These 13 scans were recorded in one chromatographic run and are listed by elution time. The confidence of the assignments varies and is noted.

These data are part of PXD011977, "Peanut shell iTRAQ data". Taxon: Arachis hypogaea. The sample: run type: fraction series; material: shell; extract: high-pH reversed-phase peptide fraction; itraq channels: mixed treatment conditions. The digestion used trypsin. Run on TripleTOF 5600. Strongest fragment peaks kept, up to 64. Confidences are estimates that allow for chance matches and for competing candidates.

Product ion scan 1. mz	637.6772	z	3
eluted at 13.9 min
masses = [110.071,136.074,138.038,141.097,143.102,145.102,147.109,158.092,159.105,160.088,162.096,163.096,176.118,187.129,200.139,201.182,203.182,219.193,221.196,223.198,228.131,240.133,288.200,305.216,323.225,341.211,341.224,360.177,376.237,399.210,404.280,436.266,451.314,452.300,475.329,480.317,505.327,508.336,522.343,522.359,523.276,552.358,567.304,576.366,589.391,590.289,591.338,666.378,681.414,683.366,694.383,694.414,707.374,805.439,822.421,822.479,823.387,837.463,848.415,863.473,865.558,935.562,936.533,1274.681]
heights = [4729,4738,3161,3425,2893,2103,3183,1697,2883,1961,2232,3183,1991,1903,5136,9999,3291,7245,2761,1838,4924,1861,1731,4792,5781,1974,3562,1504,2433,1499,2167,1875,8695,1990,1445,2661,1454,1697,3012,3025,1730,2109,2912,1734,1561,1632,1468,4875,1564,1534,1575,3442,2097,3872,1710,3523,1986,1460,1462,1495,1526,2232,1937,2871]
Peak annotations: {"451.314": "y(1) +K[iTRAQ8plex]", "552.358": "y(2) +T", "681.414": "y(3) +E", "341.211": "y(3)^2", "567.304": "b(2) +[iTRAQ8plex]-DF", "666.378": "b(3) +V"}
Call: [iTRAQ8plex]-DFVMSSSATETK[iTRAQ8plex]
Estimated probability: 90%
Close rivals: none
PTMs: an iTRAQ 8-plex tag on the N-terminus and an iTRAQ 8-plex tag on K12
Calculated monoisotopic mass: 1909.9917 Da
Precursor mass error: +9.5 ppm
Matched intensity: 12%
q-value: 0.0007

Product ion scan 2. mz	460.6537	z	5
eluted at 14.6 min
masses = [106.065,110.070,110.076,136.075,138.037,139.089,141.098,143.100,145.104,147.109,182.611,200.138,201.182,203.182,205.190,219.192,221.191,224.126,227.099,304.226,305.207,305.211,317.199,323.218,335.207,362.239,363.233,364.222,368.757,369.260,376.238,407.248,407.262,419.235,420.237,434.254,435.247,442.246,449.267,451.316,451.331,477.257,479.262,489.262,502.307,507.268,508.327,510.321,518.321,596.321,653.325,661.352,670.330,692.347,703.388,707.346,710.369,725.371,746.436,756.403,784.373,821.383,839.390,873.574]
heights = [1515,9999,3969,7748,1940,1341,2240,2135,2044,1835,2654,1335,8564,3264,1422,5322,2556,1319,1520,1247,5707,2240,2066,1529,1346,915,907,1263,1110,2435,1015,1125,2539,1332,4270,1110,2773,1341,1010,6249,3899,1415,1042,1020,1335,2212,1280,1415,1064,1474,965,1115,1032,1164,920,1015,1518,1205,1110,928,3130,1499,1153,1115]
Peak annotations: {"451.316": "y(1) +K[iTRAQ8plex]", "420.237": "b(1) +[iTRAQ8plex]-D", "507.268": "b(2) +S", "670.330": "b(3) +Y", "784.373": "b(4) +N", "489.262": "b(2)-H2O", "136.075": "Imm-Y", "305.211": "intact tag"}
Call: [iTRAQ8plex]-DSYNIEGVRPADNIK[iTRAQ8plex]
Estimated probability: 90%
Close rivals: none
PTMs: an iTRAQ 8-plex tag on the N-terminus and an iTRAQ 8-plex tag on K15
Calculated monoisotopic mass: 2298.2429 Da
Precursor mass error: -4.7 ppm
Matched intensity: 20%
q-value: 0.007

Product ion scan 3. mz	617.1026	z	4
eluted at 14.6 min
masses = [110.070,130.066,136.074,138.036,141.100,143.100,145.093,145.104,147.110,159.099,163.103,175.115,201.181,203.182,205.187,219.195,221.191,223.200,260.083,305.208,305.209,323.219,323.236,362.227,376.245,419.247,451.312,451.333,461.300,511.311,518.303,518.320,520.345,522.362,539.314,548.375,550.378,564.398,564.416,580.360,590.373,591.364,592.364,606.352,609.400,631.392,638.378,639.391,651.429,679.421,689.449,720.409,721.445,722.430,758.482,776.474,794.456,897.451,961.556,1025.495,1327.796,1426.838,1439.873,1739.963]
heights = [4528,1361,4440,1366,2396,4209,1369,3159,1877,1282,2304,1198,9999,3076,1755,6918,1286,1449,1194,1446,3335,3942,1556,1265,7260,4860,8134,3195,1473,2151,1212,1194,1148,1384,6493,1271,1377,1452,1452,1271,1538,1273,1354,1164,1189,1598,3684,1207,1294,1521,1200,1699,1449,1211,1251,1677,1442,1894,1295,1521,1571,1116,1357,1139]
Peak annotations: {"451.312": "y(1) +K[iTRAQ8plex]", "564.398": "y(2) +I", "679.421": "y(3) +D", "794.456": "y(4) +D", "1327.796": "y(6) +TK[iTRAQ8plex]", "376.245": "b(1) +[iTRAQ8plex]-A", "539.314": "b(2) +Y", "638.378": "b(3) +V", "897.451": "b(6) +SGD", "1025.495": "b(7) +Q", "776.474": "y(8)-NH3^2", "511.311": "a(2)", "260.083": "int. SGD", "136.074": "Imm-Y", "305.209": "intact tag"}
Call: [iTRAQ8plex]-AYVSGDQLTK[iTRAQ8plex]DDIK[iTRAQ8plex]
Estimated probability: 99%
Close rivals: none
PTMs: an iTRAQ 8-plex tag on the N-terminus, an iTRAQ 8-plex tag on K10 and an iTRAQ 8-plex tag on K14
Calculated monoisotopic mass: 2464.3941 Da
Precursor mass error: -5.2 ppm
Matched intensity: 32%
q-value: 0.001

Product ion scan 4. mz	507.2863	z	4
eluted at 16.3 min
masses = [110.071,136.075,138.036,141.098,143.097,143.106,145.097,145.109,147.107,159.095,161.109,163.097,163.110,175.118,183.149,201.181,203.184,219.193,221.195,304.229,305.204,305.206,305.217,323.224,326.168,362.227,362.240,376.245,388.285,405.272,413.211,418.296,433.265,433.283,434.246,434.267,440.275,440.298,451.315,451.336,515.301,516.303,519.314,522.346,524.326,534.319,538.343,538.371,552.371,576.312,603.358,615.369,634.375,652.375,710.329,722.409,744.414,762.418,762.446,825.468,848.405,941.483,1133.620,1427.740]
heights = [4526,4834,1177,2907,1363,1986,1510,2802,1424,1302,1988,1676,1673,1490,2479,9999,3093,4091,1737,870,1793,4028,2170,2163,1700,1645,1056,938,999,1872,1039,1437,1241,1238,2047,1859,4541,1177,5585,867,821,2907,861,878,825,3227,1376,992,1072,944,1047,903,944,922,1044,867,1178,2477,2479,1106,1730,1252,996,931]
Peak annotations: {"451.315": "y(1) +K[iTRAQ8plex]", "538.343": "y(2) +S", "941.483": "y(6)", "576.312": "y(8)^2 +PL", "362.240": "b(1) +[iTRAQ8plex]-G", "433.265": "b(2) +A", "534.319": "b(3) +T", "762.418": "b(5) +VE", "634.375": "y(3)-H2O", "722.409": "y(4)-NH3", "1133.620": "y(8)-H2O", "516.303": "b(3)-H2O", "615.369": "b(4)-H2O", "744.414": "b(5)-H2O", "405.272": "a(2)", "326.168": "int. PLD"}
Call: [iTRAQ8plex]-GATVEIPLDSSNSK[iTRAQ8plex]
Estimated probability: 99%
Close rivals: none
PTMs: an iTRAQ 8-plex tag on the N-terminus and an iTRAQ 8-plex tag on K14
Calculated monoisotopic mass: 2025.1204 Da
Precursor mass error: -2.1 ppm
Matched intensity: 23%
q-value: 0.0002

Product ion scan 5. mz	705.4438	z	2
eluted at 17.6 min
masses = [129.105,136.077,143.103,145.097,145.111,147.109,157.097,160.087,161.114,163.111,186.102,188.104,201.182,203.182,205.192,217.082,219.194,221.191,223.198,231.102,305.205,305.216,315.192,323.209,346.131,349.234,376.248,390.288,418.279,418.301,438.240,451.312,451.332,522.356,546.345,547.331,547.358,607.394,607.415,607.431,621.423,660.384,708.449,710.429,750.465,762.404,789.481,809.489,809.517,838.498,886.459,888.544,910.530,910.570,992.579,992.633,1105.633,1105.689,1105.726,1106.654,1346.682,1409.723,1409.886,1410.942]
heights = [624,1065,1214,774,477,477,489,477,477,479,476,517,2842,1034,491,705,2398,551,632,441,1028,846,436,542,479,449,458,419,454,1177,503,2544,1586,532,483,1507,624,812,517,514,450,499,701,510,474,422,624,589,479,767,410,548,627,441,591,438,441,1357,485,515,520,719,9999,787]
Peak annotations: {"451.312": "y(1) +K[iTRAQ8plex]", "522.356": "y(2) +A", "621.423": "y(3) +V", "750.465": "y(4) +E", "992.579": "y(6) +EI", "418.301": "b(1) +[iTRAQ8plex]-L", "547.331": "b(2) +E", "789.481": "b(4) +IE", "888.544": "b(5) +V", "1409.886": "prec"}
Call: [iTRAQ8plex]-LEIEVAK[iTRAQ8plex]
Estimated probability: 35%
Close rivals: [iTRAQ8plex]-LELEVAK[iTRAQ8plex] 35%; [iTRAQ8plex]-IELIDAK[iTRAQ8plex] 30%

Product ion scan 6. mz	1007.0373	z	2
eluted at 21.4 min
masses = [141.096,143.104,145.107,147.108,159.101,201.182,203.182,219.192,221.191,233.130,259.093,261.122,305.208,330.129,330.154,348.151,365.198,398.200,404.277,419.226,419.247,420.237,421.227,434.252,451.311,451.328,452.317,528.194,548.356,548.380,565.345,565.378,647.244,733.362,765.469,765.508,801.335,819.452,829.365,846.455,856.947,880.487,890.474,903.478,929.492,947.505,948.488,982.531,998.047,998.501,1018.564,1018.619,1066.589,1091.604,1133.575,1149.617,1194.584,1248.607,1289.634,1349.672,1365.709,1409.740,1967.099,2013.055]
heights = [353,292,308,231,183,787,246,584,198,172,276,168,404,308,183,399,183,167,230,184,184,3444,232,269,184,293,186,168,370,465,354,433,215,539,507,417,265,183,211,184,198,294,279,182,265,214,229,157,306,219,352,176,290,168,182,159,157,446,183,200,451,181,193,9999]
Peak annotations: {"451.311": "y(1) +K[iTRAQ8plex]", "765.469": "y(4) +TVN", "880.487": "y(5) +D", "1066.589": "y(6) +W", "1409.740": "y(9) +EIT", "420.237": "b(1) +[iTRAQ8plex]-D", "733.362": "b(4) +PSE", "846.455": "b(5) +I", "947.505": "b(6) +T", "1133.575": "b(7) +W", "1248.607": "b(8) +D", "1349.672": "b(9) +T", "1149.617": "y(7)-H2O", "929.492": "b(6)-H2O", "998.047": "prec-H2O^2", "2013.055": "prec"}
Call: [iTRAQ8plex]-DPSEITWDTVNK[iTRAQ8plex]
Estimated probability: 99%
Close rivals: none
PTMs: an iTRAQ 8-plex tag on the N-terminus and an iTRAQ 8-plex tag on K12
Calculated monoisotopic mass: 2012.0676 Da
Precursor mass error: -3.7 ppm
Matched intensity: 57%
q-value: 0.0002

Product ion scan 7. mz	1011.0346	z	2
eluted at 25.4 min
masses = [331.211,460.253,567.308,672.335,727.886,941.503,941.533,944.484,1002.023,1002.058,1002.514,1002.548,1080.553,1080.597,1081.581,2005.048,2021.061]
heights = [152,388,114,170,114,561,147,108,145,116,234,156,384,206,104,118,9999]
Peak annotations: {"331.211": "y(3) +VGR", "460.253": "y(4) +E", "672.335": "y(6) +PD", "941.503": "y(9) +IGV", "727.886": "y(13)^2", "567.308": "b(2) +[iTRAQ8plex]-FD", "1080.553": "b(6)", "1002.023": "prec-H2O^2", "1002.514": "prec-NH3^2", "2021.061": "prec"}
Call: [iTRAQ8plex]-FDREIDIGVPDEVGR
Estimated probability: 90%
Close rivals: none
PTMs: an iTRAQ 8-plex tag on the N-terminus
Calculated monoisotopic mass: 2020.0532 Da
Precursor mass error: +0.7 ppm
Matched intensity: 93%
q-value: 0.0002

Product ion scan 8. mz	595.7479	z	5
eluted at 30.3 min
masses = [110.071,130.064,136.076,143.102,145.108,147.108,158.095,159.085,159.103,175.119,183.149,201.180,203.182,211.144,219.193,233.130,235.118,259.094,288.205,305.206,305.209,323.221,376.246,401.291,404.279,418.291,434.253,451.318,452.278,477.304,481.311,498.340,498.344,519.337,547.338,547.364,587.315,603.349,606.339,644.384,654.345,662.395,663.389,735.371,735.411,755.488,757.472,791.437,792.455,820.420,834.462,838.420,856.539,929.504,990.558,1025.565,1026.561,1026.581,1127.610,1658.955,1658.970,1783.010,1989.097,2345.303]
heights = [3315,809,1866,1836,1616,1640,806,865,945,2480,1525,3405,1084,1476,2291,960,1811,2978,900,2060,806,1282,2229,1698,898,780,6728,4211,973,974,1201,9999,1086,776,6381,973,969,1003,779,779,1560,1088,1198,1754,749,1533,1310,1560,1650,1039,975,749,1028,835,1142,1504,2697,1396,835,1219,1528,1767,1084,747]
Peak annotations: {"175.119": "y(1) +R", "288.205": "y(2) +I", "401.291": "y(3) +L", "498.340": "y(4) +P", "755.488": "y(7) +GSL", "856.539": "y(8) +T", "662.395": "y(15)^3", "376.246": "b(1) +[iTRAQ8plex]-A", "477.304": "b(2) +T", "606.339": "b(3) +E", "735.371": "b(4) +E", "834.462": "b(5) +V", "990.558": "b(7) +VG", "1127.610": "b(8) +H", "1658.970": "b(10) +VK[iTRAQ8plex]", "158.095": "y(1)-NH3", "481.311": "y(4)-NH3", "1989.097": "b(13)-NH3", "110.071": "Imm-H", "136.076": "Imm-Y"}
Call: [iTRAQ8plex]-ATEEVVGHVK[iTRAQ8plex]PYSITGSLPLIR
Estimated probability: 99%
Close rivals: none
PTMs: an iTRAQ 8-plex tag on the N-terminus and an iTRAQ 8-plex tag on K10
Calculated monoisotopic mass: 2973.7113 Da
Precursor mass error: -2.7 ppm
Matched intensity: 34%
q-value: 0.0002

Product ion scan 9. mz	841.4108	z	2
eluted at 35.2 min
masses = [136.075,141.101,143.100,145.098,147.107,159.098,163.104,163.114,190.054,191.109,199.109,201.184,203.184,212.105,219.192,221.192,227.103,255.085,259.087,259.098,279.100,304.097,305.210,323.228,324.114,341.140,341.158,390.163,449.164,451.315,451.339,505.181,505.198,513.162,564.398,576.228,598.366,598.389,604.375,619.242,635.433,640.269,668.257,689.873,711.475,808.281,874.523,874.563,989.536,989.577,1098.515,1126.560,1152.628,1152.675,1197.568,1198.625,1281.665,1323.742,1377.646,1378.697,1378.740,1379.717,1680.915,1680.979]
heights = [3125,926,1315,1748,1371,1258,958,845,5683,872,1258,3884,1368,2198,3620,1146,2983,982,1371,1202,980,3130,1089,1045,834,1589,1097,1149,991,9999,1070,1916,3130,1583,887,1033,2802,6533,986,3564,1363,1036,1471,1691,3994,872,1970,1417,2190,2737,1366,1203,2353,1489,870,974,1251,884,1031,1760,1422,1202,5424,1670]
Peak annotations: {"451.315": "y(1) +K[iTRAQ8plex]", "598.389": "y(2) +F", "711.475": "y(3) +L", "874.523": "y(4) +Y", "989.577": "y(5) +D", "1152.628": "y(6) +Y", "1281.665": "y(7) +E", "1378.740": "y(8) +P", "689.873": "y(8)^2", "190.054": "b(1) +[Acetyl]-M[Oxidation]", "304.097": "b(2) +N", "808.281": "b(6)", "513.162": "b(4)-NH3", "505.198": "int. PEYD", "668.257": "int. PEYDY", "136.075": "Imm-Y"}
Call: [Acetyl]-M[Oxidation]NPEYDYLFK[iTRAQ8plex]
Estimated probability: 99%
Close rivals: none
PTMs: acetylation on the N-terminus, oxidation on M1 and an iTRAQ 8-plex tag on K10
Calculated monoisotopic mass: 1680.8012 Da
Precursor mass error: +3.5 ppm
Matched intensity: 41%
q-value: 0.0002

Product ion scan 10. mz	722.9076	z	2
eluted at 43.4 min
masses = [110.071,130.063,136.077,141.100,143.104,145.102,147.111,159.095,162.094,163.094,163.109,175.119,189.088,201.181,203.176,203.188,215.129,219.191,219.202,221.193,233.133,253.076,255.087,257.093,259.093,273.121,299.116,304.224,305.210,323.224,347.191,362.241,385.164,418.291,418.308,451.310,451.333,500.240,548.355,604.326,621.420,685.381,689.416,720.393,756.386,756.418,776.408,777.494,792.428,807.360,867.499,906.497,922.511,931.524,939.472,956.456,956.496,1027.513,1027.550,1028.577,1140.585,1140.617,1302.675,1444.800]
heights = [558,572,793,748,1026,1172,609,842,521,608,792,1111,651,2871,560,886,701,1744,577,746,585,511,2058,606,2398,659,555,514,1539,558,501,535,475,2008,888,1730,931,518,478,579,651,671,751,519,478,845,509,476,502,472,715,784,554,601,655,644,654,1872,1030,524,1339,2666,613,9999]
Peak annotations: {"175.119": "y(1) +R", "756.418": "y(6)", "956.496": "y(8) +AE", "1027.513": "y(9) +A", "418.291": "b(1) +[iTRAQ8plex]-L", "689.416": "b(4) +AAE", "939.472": "y(8)-NH3", "136.077": "Imm-Y"}
Call: [iTRAQ8plex]-LAAEAYSIFR
Estimated probability: 90%
Close rivals: none
PTMs: an iTRAQ 8-plex tag on the N-terminus
Calculated monoisotopic mass: 1443.8029 Da
Precursor mass error: -1.5 ppm
Matched intensity: 13%
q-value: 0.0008

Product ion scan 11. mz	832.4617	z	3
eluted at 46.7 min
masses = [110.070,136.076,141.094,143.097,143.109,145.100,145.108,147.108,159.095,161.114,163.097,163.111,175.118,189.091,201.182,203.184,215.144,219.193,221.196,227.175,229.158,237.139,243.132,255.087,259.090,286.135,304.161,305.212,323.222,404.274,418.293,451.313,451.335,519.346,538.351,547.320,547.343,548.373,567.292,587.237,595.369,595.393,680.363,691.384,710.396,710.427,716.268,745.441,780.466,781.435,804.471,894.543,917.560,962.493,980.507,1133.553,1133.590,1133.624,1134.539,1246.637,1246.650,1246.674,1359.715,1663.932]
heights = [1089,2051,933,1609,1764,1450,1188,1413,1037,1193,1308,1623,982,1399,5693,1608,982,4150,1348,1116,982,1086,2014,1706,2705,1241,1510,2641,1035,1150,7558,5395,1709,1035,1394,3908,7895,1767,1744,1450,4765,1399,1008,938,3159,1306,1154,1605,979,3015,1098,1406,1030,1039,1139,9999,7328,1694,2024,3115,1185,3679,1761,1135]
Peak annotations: {"451.313": "y(1) +K[iTRAQ8plex]", "538.351": "y(2) +S", "595.369": "y(3) +G", "710.396": "y(4) +D", "781.435": "y(5) +A", "1663.932": "y(13)", "418.293": "b(1) +[iTRAQ8plex]-I", "547.343": "b(2) +E", "745.441": "b(4) +PT", "1133.553": "b(8)", "1246.650": "b(9) +I", "1359.715": "b(10) +L", "519.346": "a(2)", "305.212": "intact tag"}
Call: [iTRAQ8plex]-IEPTSEGDILLELADGSK[iTRAQ8plex]
Estimated probability: 99%
Close rivals: none
PTMs: an iTRAQ 8-plex tag on the N-terminus and an iTRAQ 8-plex tag on K18
Calculated monoisotopic mass: 2494.3628 Da
Precursor mass error: +0.2 ppm
Matched intensity: 37%
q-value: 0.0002

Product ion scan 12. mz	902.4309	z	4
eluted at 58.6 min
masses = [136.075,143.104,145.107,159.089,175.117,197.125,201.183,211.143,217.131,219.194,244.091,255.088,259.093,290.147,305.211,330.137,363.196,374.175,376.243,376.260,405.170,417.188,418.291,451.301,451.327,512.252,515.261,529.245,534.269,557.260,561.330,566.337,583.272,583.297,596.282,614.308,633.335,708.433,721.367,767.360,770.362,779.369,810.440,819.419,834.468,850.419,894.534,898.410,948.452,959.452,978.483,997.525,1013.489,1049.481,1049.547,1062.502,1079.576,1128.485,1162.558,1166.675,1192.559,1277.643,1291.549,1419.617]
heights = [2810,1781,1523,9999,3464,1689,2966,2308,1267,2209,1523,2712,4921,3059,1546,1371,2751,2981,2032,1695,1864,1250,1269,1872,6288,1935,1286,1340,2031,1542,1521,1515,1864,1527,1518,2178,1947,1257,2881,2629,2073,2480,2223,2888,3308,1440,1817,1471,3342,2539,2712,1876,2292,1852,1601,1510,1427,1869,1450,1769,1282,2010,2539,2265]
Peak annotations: {"175.117": "y(1) +R", "290.147": "y(2) +D", "405.170": "y(3) +D", "779.369": "y(6) +FQV", "850.419": "y(7) +A", "978.483": "y(8) +Q", "1049.481": "y(9) +A", "376.243": "b(1) +[iTRAQ8plex]-A", "561.330": "b(3) +GQ", "819.419": "b(5) +EE", "948.452": "b(6) +E", "1062.502": "b(7) +N", "1419.617": "b(11)", "417.188": "y(7)-NH3^2", "244.091": "int. EGG", "305.211": "intact tag"}
Call: [iTRAQ8plex]-AGQEEENEGGNIFSGFTPEFLAQAFQVDDR
Estimated probability: 90%
Close rivals: none
PTMs: an iTRAQ 8-plex tag on the N-terminus
Calculated monoisotopic mass: 3605.6853 Da
Precursor mass error: +2.5 ppm
Matched intensity: 24%
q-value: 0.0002

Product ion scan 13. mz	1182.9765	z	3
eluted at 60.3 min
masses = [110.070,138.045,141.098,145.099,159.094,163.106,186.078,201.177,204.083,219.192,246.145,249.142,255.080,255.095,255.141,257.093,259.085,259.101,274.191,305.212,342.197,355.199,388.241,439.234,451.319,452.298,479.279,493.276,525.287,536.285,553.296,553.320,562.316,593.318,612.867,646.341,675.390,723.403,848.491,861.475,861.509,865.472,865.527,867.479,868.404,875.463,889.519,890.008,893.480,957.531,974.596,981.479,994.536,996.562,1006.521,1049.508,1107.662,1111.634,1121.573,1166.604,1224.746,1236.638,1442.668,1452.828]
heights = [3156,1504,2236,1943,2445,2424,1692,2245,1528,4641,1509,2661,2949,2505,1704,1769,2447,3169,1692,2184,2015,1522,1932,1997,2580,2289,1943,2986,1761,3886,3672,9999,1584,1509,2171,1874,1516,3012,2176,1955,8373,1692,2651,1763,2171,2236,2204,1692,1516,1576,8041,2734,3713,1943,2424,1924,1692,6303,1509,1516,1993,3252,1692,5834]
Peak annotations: {"553.320": "y(5)", "723.403": "y(7) +GL", "865.472": "y(9) +AA", "994.536": "y(10) +E", "1236.638": "y(12) +EI", "861.509": "b(5)", "974.596": "b(6) +L", "1111.634": "b(7) +H", "1224.746": "b(8) +I", "612.867": "b(8)^2", "1452.828": "b(10) +LD", "255.141": "y(2)-NH3", "439.234": "y(4)-NH3", "536.285": "y(5)-NH3", "889.519": "b(13)-H2O^2", "890.008": "b(13)-NH3^2", "996.562": "b(15)-H2O^2", "110.070": "Imm-H", "159.094": "Imm-W", "305.212": "intact tag"}
Call: [iTRAQ8plex]-TLLNDLHILDLETLTWDEIEAAGLPPSPR
Estimated probability: 90%
Close rivals: none
PTMs: an iTRAQ 8-plex tag on the N-terminus
Calculated monoisotopic mass: 3545.8924 Da
Precursor mass error: +4.3 ppm
Matched intensity: 45%
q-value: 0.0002